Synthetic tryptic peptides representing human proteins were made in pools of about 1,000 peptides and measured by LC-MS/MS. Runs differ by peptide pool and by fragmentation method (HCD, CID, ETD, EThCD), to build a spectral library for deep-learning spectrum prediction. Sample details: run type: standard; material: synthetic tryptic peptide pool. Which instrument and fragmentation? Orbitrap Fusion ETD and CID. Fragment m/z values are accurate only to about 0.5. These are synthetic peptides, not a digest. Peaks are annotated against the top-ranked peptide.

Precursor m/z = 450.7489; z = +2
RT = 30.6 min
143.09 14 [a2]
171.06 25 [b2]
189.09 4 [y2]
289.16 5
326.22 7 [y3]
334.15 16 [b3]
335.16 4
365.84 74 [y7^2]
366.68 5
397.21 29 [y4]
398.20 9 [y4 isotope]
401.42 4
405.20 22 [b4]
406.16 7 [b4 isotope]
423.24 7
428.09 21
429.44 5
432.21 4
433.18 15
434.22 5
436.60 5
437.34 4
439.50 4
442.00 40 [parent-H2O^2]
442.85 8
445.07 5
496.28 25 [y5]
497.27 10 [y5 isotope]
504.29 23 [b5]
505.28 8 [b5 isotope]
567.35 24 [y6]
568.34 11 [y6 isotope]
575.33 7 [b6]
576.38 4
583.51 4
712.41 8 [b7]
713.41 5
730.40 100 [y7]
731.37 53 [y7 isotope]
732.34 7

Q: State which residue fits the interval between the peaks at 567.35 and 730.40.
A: With a residue mass of 163.06, tyrosine (Y) matches the gap of 163.05.

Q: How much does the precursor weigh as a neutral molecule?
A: 899.483 Da; that is (m/z − 1.00728) times 2.

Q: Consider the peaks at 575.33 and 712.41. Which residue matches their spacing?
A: It works out to 137.08, which fits histidine (H) (residue mass 137.06).

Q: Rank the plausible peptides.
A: AVYAVAHGL
Confidence: very strong

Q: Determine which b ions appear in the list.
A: b2, b3, b4, b5, b6 and b7.

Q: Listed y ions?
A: y2, y3, y4, y5, y6 and y7.

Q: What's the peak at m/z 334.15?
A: For m/z 334.15, the assignment is b3: the first 3 residues (AVY), charge 1+.